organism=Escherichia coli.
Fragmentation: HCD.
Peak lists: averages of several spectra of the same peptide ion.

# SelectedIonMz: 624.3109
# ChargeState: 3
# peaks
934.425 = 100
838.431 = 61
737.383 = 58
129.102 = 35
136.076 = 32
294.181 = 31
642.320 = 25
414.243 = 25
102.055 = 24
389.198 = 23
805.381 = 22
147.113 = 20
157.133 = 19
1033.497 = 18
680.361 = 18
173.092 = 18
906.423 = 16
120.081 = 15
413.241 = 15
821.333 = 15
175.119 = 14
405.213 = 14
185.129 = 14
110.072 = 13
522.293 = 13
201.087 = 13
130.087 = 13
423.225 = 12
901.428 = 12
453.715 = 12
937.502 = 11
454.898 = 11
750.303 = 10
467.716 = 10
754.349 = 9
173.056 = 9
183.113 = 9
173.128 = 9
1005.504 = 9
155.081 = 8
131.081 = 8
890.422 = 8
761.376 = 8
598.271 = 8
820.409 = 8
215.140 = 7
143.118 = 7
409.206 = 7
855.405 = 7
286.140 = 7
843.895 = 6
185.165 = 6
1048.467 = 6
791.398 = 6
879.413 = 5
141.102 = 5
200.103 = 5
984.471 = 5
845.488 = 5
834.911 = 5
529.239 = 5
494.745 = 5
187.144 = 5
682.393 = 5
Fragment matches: {"102.055": "immonium E", "120.081": "immonium F", "129.102": "y1-H2O", "130.087": "y1-NH3", "136.076": "immonium Y", "147.113": "y1", "157.133": "a2", "185.129": "b2", "294.181": "y2", "405.213": "y3-H2O", "423.225": "y3", "467.716": "b8++", "522.293": "y4", "642.320": "b6", "680.361": "y6", "737.383": "y7", "805.381": "b7", "820.409": "y8-H2O", "838.431": "y8", "843.895": "y15++", "879.413": "y16++", "906.423": "a8", "934.425": "b8", "937.502": "y9", "1005.504": "a9", "1033.497": "b9"}
Call: LAGREDYEVTGGTVEFK 0.99
PTMs: none
Molecular formula: C82H127N21O29
Bond coverage: 12 of 16
From protein: Probable ATP-dependent transporter SufC (sufC, P77499)
Order not fixed by the main ion series: G3-D6, G12-T13